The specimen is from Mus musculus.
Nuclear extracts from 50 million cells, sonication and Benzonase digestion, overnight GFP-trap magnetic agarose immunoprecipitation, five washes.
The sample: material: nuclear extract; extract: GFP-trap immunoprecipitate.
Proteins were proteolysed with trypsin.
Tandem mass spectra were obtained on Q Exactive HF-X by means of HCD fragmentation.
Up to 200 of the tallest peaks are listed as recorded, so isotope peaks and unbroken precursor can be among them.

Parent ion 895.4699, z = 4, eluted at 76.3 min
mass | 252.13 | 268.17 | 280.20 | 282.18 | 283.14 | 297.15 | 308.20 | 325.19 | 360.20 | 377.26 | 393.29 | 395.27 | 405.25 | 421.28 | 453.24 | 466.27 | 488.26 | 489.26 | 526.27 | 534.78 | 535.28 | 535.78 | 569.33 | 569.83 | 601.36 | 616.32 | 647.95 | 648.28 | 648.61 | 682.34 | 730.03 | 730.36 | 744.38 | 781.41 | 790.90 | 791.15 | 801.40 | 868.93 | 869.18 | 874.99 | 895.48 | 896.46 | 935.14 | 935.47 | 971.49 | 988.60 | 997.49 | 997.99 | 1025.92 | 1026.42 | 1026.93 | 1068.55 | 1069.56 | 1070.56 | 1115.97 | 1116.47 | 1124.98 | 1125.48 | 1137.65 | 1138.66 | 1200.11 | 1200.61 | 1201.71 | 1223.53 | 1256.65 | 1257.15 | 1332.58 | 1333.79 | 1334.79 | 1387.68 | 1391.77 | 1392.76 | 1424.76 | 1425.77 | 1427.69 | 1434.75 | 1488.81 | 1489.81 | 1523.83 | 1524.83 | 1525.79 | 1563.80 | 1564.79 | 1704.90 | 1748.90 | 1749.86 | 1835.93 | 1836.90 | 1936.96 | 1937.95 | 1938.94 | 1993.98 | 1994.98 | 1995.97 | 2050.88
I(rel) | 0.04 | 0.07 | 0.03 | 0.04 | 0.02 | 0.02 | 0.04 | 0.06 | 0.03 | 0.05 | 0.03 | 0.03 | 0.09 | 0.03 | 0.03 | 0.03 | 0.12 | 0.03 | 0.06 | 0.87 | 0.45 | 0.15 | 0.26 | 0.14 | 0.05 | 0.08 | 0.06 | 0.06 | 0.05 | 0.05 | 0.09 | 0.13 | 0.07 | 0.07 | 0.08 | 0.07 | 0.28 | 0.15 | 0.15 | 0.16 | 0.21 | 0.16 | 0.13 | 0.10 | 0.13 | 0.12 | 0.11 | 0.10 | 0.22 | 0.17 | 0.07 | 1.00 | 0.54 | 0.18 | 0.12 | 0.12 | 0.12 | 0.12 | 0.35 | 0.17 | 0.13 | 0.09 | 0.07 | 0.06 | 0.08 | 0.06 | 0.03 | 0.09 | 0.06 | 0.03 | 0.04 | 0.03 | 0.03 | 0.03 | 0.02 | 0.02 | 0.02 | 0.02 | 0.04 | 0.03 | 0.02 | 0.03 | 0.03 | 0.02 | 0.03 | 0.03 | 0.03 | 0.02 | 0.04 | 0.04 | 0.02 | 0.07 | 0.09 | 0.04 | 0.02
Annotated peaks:
- y11, 1068.55
- y11++, 534.78
- y11 isotope, 1069.56
- y11++ isotope, 535.28
- y8, 801.40
- y11 2nd isotope, 1070.56
- y11++ 2nd isotope, 535.78
- y5, 488.26
- b20++, 997.49
- b20++ isotope, 997.99
- internal PPPL, 405.25
- b20 isotope, 1994.98
- y6, 616.32
- b20, 1993.98
- internal IPG, 268.17
- y7, 744.38
- internal PGLG, 325.19
- y11-NH3++, 526.27
- b4-H2O, 377.26
- internal GPP, 252.13
- internal PPL, 308.20
- b3, 282.18
- b20 2nd isotope, 1995.97
- b19 isotope, 1937.95
- b19, 1936.96
- y14, 1391.77
- b4, 395.27
- internal PPLI, 421.28
- y5 isotope, 489.26
- b15 isotope, 1564.79
- y3, 360.20
- b15, 1563.80
- b14, 1434.75
- b19 2nd isotope, 1938.94
Best match: APLLGDGPRAPFNQEGQSTGPPPLIPGLGQQGAQGR
Confidence: probable
Modified residues: none; Molecular formula: C156H248N48O49; Theoretical neutral mass: 3577.8390 Da; Precursor error: +3.2 ppm; Intensity explained: 49%; Backbone bonds with an ion: 13 of 35; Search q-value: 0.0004; From protein: pre-mRNA 3' end processing protein WDR33 (Wdr33, Q8K4P0); Order not shown by the fragments: A1-L3, G5-Q14, G16-T19, P23-I25, P26-L28, G32-A33, Q34-R36